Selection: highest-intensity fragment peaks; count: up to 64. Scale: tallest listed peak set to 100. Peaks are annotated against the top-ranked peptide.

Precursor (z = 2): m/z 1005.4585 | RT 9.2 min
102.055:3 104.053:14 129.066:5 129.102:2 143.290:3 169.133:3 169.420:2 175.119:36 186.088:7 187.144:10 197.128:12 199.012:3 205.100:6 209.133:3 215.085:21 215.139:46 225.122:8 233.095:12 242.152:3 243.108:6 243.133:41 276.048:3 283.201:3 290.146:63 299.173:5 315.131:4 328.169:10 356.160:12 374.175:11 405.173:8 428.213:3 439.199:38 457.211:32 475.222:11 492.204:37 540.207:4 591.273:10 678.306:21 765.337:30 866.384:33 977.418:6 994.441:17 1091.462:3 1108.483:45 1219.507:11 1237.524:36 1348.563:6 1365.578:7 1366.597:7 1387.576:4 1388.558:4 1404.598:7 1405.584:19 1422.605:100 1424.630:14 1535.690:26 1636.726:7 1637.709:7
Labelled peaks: 175.12 (y1), 290.15 (y2), 405.17 (y3), 492.20 (y4), 591.27 (y5), 678.31 (y6), 765.34 (y7), 866.38 (y8), 994.44 (y9), 1108.48 (y10), 1237.52 (y11), 1365.58 (y12), 1422.61 (y13), 1535.69 (y14), 1636.73 (y15), 243.13 (b2), 374.18 (b3), 475.22 (b4), 977.42 (y9-NH3), 1091.46 (y10-NH3), 1219.51 (y11-H2O), 1348.56 (y12-NH3), 1404.60 (y13-H2O), 1405.58 (y13-NH3), 225.12 (b2-H2O), 356.16 (b3-H2O), 457.21 (b4-H2O), 102.06 (a1), 215.14 (a2), 186.09 (int. GQ), 205.10 (int. MT-CO), 215.09 (int. MT-H2O), 233.10 (int. MT), 243.11 (int. NQ), 299.17 (int. LGQ), 315.13 (int. GQE), 428.21 (int. LGQE), 104.05 (imm. M)
Proposed sequence: EIMTLGQENQTSSVSDDR
Probability correct: 99%
Error: +0.8 ppm
Share of listed intensity explained: 85%
Bonds covered: 16 of 17
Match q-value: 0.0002
Stretches of unproven order: E1-I2

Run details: The digestion used trypsin. The spectra were recorded on Orbitrap Fusion Lumos.